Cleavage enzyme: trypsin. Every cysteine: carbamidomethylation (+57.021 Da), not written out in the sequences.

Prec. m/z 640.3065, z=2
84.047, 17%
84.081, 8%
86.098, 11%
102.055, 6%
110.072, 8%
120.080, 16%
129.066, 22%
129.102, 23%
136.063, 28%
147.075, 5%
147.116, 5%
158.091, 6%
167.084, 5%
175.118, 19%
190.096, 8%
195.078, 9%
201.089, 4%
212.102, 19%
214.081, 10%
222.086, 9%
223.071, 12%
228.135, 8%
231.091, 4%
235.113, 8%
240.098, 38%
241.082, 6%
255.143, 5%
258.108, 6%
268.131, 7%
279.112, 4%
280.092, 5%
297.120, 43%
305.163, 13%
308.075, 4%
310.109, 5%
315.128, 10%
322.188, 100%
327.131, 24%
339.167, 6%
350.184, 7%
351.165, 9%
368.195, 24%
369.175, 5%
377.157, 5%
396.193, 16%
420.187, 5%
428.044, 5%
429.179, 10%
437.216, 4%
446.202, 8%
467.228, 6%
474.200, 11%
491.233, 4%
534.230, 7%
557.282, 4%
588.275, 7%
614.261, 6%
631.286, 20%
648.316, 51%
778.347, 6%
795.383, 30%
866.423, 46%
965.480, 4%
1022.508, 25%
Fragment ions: y1 (175.118), y2 (322.188), y3 (437.216), y5 (648.316), y6 (795.383), y7 (866.423), y8 (965.480), y9 (1022.508), b2 (258.108), b3 (315.128), y1-NH3 (158.091), y2-NH3 (305.163), y3-NH3 (420.187), y4-NH3 (534.230), y6-NH3 (778.347), b2-H2O (240.098), b2-NH3 (241.082), b3-H2O (297.120), b4-H2O (396.193), b5-H2O (467.228), a1 (102.055), parent-H2O 2+ (631.286), int(PN) (212.102), int(GVA) (228.135), int(PND) (327.131), int(FPND) (474.200), imm. E-H2O (84.047), imm. F (120.080)
Matches:
1. EQGVAFPNDFR 0.99
Modified residues: none
Formula: C57H82N16O18
Calculated mass: 1278.5993 Da
Precursor mass error: -0.7 ppm
Share of listed intensity explained: 65%
Bonds covered: 8 of 10
Order not shown by the fragments: E1-Q2, P7-N8